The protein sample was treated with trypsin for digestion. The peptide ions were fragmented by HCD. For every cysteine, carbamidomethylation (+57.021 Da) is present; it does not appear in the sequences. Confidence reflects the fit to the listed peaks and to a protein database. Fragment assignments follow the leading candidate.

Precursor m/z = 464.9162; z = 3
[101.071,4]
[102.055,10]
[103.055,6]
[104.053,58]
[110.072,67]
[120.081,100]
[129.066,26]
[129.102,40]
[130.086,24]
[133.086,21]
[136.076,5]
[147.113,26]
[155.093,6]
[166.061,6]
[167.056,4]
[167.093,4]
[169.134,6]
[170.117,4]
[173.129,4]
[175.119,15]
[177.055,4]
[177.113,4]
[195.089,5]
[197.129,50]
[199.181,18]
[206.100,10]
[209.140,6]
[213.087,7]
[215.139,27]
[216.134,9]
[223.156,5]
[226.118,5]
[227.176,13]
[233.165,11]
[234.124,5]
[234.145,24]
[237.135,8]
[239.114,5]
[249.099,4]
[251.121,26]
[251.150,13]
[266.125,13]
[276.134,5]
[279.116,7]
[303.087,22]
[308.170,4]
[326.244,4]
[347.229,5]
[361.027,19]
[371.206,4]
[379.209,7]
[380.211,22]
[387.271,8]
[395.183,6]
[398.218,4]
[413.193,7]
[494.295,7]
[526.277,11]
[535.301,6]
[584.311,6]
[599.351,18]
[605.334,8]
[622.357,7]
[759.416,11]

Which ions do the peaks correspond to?
147.113,y1
234.145,y2
347.229,y3
494.295,y4
622.357,y5
759.416,y6
380.211,y6^2
129.102,y1-H2O
130.086,y1-NH3
216.134,y2-H2O
605.334,y5-NH3
371.206,y6-H2O^2
102.055,a1
215.139,a2
223.156,internal LH-CO
251.121,internal MF-CO
251.150,internal LH
266.125,internal HQ
276.134,internal QF
279.116,internal MF
379.209,internal LHQ
398.218,internal FLH
413.193,internal HQF
526.277,internal FLHQ
101.071,Imm-Q
104.053,Imm-M
110.072,Imm-H
120.081,Imm-F

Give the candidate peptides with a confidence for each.
EIMFLHQFLSK (prob. 0.99)

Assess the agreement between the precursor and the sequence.
A theoretical m/z of 464.9163 puts the error at -0.3 ppm.

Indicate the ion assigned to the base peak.
The peak at m/z 120.081 is Imm-F: the immonium ion of phenylalanine.

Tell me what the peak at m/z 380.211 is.
m/z 380.211: y6^2, the last 6 residues (HQFLSK), charge 2+.

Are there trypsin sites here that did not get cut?
Missed cleavages: none.